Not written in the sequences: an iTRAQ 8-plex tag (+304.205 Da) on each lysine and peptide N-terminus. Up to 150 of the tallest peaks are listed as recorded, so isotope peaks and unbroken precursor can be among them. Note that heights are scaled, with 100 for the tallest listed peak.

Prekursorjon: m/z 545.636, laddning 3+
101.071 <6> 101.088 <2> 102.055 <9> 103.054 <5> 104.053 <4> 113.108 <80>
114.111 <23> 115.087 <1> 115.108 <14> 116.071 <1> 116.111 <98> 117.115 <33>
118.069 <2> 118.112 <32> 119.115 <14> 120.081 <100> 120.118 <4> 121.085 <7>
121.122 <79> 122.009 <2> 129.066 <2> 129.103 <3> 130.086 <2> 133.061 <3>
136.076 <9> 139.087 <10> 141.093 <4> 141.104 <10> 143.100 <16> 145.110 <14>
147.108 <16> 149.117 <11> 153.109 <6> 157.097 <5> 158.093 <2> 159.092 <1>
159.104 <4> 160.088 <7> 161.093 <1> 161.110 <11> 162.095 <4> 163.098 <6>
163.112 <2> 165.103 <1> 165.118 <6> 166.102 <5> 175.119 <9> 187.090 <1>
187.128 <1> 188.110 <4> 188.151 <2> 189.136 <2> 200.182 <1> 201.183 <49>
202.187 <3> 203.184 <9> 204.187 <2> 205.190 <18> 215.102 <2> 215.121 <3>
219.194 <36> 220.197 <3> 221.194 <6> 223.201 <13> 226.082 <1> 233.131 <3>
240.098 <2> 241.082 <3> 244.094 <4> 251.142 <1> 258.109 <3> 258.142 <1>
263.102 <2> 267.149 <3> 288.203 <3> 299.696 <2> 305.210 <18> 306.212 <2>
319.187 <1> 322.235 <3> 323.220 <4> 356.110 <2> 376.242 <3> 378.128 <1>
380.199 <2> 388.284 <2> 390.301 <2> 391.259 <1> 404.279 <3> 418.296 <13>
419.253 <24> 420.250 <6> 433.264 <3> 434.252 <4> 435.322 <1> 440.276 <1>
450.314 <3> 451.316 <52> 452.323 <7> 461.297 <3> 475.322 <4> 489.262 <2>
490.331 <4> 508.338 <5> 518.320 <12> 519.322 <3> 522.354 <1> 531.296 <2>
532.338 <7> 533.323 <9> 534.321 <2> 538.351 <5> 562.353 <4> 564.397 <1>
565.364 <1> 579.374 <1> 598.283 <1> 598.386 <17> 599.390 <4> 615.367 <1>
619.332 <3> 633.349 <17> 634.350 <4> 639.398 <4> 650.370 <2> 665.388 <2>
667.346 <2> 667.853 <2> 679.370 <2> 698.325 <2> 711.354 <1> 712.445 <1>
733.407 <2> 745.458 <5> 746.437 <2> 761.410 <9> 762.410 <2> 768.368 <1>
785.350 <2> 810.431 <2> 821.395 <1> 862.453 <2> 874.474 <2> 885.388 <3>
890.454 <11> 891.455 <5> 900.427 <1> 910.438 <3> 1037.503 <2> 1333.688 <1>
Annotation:
- 451.316: y(1)
- 598.386: y(2)
- 299.696: y(2)^2
- 745.458: y(3)
- 419.253: b(1)
- 518.320: b(2)
- 633.349: b(3)
- 761.410: b(4)
- 890.454: b(5)
- 1037.503: b(6)
- 391.259: a(1)
- 490.331: a(2)
- 733.407: a(4)
- 862.453: a(5)
- 101.071: immonium Q
- 102.055: immonium E
- 305.210: intact tag
- 113.108: reporter ion
- 114.111: reporter ion
- 115.108: reporter ion
- 116.111: reporter ion
- 117.115: reporter ion
- 118.112: reporter ion
- 119.115: reporter ion
- 120.118: reporter ion
- 121.122: reporter ion
- 306.212: intact tag+i
- 452.323: y(1)+i
- 519.322: b(2)+i
- 599.390: y(2)+i
- 634.350: b(3)+i
- 762.410: b(4)+i
- 891.455: b(5)+i
Peptide matches:
1. NVDQEFFK (99%)
Mods: only the fixed ones
Formula: C61[13C]14H115N17[15N]2O21
Monoisotopic mass: 1633.8925 Da
Bonds covered: 7 of 7
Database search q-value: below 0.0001
Observed mass: 1633.886 Da

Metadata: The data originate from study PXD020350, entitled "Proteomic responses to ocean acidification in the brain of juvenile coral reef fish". Taxon: Acanthochromis polyacanthus. Conditions of this sample: material: whole brain; time: juvenile, 5 weeks old; extract: protein, tryptic peptides, SCX fractionated; mixed channels: control and elevated CO2 (short-term, long-term, inter-generational) for sensitive and tolerant parental phenotypes. The protease here was trypsin. Measured on Q Exactive HF.